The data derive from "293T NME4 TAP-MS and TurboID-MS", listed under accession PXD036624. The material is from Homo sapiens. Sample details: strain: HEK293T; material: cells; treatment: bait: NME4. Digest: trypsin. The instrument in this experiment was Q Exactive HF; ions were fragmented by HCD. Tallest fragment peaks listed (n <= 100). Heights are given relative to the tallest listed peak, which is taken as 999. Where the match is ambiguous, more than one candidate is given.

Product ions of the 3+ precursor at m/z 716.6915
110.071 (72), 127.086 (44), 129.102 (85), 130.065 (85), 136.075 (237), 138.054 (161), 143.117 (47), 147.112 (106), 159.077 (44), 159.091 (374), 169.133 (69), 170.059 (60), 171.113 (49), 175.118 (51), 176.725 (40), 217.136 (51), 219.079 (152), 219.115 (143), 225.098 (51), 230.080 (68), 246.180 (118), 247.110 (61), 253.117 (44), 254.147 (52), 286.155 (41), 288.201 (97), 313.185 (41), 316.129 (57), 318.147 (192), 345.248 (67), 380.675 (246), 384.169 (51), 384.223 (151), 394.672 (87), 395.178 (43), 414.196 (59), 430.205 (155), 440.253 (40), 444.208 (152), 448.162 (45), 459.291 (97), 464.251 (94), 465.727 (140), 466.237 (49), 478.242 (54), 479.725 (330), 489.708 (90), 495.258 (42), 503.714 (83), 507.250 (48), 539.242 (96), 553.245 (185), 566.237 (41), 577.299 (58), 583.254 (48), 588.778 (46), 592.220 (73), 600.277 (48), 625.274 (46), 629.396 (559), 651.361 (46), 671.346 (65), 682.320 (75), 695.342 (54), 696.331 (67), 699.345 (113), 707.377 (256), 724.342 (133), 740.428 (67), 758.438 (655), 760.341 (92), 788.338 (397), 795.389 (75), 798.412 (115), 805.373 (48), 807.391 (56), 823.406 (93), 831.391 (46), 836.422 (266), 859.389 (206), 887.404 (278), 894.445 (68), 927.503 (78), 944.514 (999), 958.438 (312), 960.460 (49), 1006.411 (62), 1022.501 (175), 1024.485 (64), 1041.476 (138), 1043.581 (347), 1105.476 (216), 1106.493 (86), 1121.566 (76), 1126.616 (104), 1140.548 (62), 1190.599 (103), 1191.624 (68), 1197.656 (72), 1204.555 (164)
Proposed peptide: YM(+15.99)HSGPVVAM(+15.99)VWEGLNVVK, 99%
Theoretical neutral mass: 2147.0544 Da; Mass error: -0.8 ppm; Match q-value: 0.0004; Neutral mass: 2147.053 Da; Residues whose order the peaks leave open: Y1-H3, S4-G5, P6-V7, G14-L15
Annotation:
- y1, 147.112
- y2, 246.180
- y3, 345.248
- y4, 459.291
- y6, 629.396
- y7, 758.438
- y8, 944.514
- y9, 1043.581
- b3, 448.162
- b5, 592.220
- b7, 788.338
- b7++, 394.672
- b8, 887.404
- b8++, 444.208
- b9, 958.438
- b9++, 479.725
- b10, 1105.476
- b10++, 553.245
- b11, 1204.555
- b13++, 760.341
- y1-H2O, 129.102
- y7-H2O, 740.428
- y8-NH3++, 464.251
- y10-CH4SO, 1126.616
- y11-CH4SO, 1197.656
- b6-CH4SO, 625.274
- b7-CH4SO, 724.342
- b8-CH4SO, 823.406
- b9-CH4SO, 894.445
- b10-CH4SO, 1041.476
- b11-CH4SO, 1140.548
- int(VA-CO), 143.117
- int(VA), 171.113
- int(AM(+15.99)), 219.079
- int(M(+15.99)V-CO), 219.115
- int(HS), 225.098
- int(M(+15.99)V), 247.110
- int(GPV), 254.147
- int(VW), 286.155
- int(NVV), 313.185
- int(WE), 316.129
- int(VAM(+15.99)), 318.147
- int(GLNV), 384.223
- int(EGLN), 414.196
- imm(H), 110.071
- imm(Y), 136.075
- imm(W), 159.091